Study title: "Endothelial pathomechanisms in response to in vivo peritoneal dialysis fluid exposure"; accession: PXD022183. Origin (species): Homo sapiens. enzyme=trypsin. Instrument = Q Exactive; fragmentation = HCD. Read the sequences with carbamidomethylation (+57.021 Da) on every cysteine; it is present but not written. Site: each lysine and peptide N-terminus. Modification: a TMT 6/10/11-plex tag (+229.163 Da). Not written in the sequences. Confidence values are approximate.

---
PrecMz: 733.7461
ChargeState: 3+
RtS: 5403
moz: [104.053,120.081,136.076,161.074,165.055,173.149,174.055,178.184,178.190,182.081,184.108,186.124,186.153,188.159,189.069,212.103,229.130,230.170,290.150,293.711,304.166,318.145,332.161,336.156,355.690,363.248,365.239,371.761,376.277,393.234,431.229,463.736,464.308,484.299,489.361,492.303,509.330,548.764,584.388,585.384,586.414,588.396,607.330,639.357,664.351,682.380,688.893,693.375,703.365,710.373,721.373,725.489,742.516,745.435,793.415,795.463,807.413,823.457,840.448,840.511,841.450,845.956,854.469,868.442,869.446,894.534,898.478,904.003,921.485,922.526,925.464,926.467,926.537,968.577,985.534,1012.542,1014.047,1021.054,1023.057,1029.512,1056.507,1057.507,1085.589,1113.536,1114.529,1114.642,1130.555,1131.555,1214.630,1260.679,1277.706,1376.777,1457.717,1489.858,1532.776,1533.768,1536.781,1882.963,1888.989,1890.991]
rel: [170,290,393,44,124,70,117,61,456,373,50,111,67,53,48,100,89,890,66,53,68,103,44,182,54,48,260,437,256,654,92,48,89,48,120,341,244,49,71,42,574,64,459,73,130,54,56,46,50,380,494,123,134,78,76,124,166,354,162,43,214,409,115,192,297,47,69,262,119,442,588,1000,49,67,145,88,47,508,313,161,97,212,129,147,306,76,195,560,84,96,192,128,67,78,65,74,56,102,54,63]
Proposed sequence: YVW(diox)LVYEQDRPLK
Match probability: 90%
Runners-up: n/a
Modified residues: dioxidation on W3; Molecular formula: C98[13C]8H161N21[15N]2O27; Precursor error: +1.1 ppm; Matched intensity: 44%; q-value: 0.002; Organism: Homo sapiens
Fragment matches:
whole tag: 230.170
b1: 393.234
y3: 586.414
b5: 922.526
y4(2+): 371.761
y11-NH3(2+): 845.956
imm. Y: 136.076
b3: 710.373
b4: 823.457
b2: 492.303
y12(2+): 904.003
a1: 365.239
y1: 376.277
y8: 1277.706
b10(2+): 807.413
y4: 742.516
b6: 1085.589
y9: 1376.777
a4: 795.463
y4-NH3: 725.489
y2: 489.361
y11(2+): 854.469
y8-NH3: 1260.679
VW(diox)L internal: 431.229
a2: 464.308
b7: 1214.630
y10(2+): 745.435
y10: 1489.858
y7: 1114.642
y8(2+): 639.357
b9: 1457.717
y6-NH3: 968.577
y9(2+): 688.893
a3: 682.380
y3(2+): 293.711
y4-NH3(2+): 363.248
y6-H2O(2+): 484.299
a5: 894.534
y5-NH3: 840.511